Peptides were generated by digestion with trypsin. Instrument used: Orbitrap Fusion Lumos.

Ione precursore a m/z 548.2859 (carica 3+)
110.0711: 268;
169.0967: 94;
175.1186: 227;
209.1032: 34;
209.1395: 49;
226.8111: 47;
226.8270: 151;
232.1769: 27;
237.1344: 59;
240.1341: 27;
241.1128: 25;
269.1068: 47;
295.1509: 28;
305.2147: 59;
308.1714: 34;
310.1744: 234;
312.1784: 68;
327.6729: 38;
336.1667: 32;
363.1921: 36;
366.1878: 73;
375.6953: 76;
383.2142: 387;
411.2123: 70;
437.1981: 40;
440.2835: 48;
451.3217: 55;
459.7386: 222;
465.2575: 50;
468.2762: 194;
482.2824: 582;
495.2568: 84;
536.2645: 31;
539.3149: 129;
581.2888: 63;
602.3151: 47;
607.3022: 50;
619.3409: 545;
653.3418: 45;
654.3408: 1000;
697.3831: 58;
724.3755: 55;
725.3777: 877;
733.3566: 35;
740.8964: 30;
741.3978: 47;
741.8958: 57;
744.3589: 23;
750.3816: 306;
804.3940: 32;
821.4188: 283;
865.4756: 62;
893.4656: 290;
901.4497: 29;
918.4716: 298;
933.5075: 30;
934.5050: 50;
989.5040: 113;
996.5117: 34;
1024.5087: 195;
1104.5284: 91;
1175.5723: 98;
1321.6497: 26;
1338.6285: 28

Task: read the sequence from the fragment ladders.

The precursor has m/z 548.2859 and charge 3+, which gives a neutral mass of 1641.836 Da.

From the C-terminus, the y series, with water plus one proton (19.018) as its origin:
y1 175.1186: +156.1008 = R
y2 312.1784: +137.0598 = H
y3 383.2142: +71.0358 = A
y4 482.2824: +99.0682 = V
y5 619.3409: +137.0585 = H
y6 750.3816: +131.0407 = M
y7 821.4188: +71.0372 = A
y8 918.4716: +97.0528 = P
y9 989.5040: +71.0324 = A
y10 1104.5284: +115.0244 = D
y11 1175.5723: +71.0439 = A
From the end of the y ladder to the whole peptide (MH+): 467.27 = Y with the terminal +304.21

b series, read from the N-terminus, starting from a proton (1.007):
b1 468.2762: +467.2689 = Y with the terminal +304.21
b2 539.3149: +71.0387 = A
b3 654.3408: +115.0259 = D
b4 725.3777: +71.0369 = A
b6 893.4656: +168.0879 = possibly A + P (order not shown)
b7 1024.5087: +131.0431 = M

Peptide matched to the spectrum: [+304.2071]-YADAPAMHVAHR, computed mass 1641.837 Da.

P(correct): 99%
Annotation: y1 = 175.1186, y2 = 312.1784, y3 = 383.2142, y4 = 482.2824, y5 = 619.3409, y5²⁺ = 310.1744, y6 = 750.3816, y6²⁺ = 375.6953, y7 = 821.4188, y7²⁺ = 411.2123, y8 = 918.4716, y8²⁺ = 459.7386, y9 = 989.5040, y9²⁺ = 495.2568, y10 = 1104.5284, y11 = 1175.5723, b1 = 468.2762, b2 = 539.3149, b3 = 654.3408, b4 = 725.3777, b6 = 893.4656, b7 = 1024.5087, b8²⁺ = 581.2888, y2-NH3 = 295.1509, y3-NH3 = 366.1878, y4-NH3 = 465.2575, y5-NH3 = 602.3151, y6-NH3 = 733.3566, y7-NH3 = 804.3940, y8-NH3 = 901.4497, a1 = 440.2835, a4 = 697.3831, a6 = 865.4756, a7 = 996.5117, int(AP) = 169.0967, int(AH) = 209.1032, int(HV-CO) = 209.1395, int(HV) = 237.1344, int(APA) = 240.1341, int(MH-CO) = 241.1128, int(MH) = 269.1068, int(HVA) = 308.1714, int(PAMH) = 437.1981, int(PAMHV) = 536.2645, int(PAMHVA) = 607.3022, imm. H = 110.0711, cleaved tag = 305.2147